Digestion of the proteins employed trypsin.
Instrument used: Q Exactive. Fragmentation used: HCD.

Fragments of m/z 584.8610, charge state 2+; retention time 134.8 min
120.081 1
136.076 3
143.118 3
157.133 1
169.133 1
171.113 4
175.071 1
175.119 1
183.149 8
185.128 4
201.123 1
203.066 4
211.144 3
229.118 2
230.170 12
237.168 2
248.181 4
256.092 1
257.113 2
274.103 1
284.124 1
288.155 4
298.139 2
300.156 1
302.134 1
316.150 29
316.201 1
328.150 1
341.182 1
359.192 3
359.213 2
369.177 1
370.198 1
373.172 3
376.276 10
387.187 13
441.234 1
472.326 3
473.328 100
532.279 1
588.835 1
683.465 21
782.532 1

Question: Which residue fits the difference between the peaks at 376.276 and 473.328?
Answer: The separation is 97.052, consistent with proline (P) at residue mass 97.053.

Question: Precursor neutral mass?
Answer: 1167.707 Da [(m/z − 1.00728) × 2].

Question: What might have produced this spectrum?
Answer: SDIAVPIPK[+229.1629]
Estimated confidence: 0.99

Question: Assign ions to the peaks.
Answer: 143.118: AV-CO internal | 157.133: IA-CO internal | 171.113: AV internal | 175.071: a2+ | 183.149: PI-CO internal | 185.128: IA internal | 201.123: DI-CO internal | 203.066: b2+ | 211.144: PI internal | 229.118: DI internal | 230.170: tag ion | 288.155: a3+ | 298.139: b3-H2O+ | 300.156: DIA internal | 316.150: b3+ | 359.192: a4+ | 369.177: b4-H2O+ | 376.276: y1+ | 387.187: b4+ | 473.328: y2+ | 683.465: y4+ | 782.532: y5+

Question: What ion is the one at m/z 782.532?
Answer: What appears at m/z 782.532 is y5+, namely the last 5 residues (VPIPK), charge 1+.

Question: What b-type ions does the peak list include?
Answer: b2, b3 and b4.

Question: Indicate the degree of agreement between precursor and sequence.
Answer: The calculated m/z equals 584.8606; accordingly, the error equals +0.7 ppm.

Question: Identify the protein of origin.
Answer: Quinone oxidoreductase (CRYZ, Q08257), residues 26 to 34.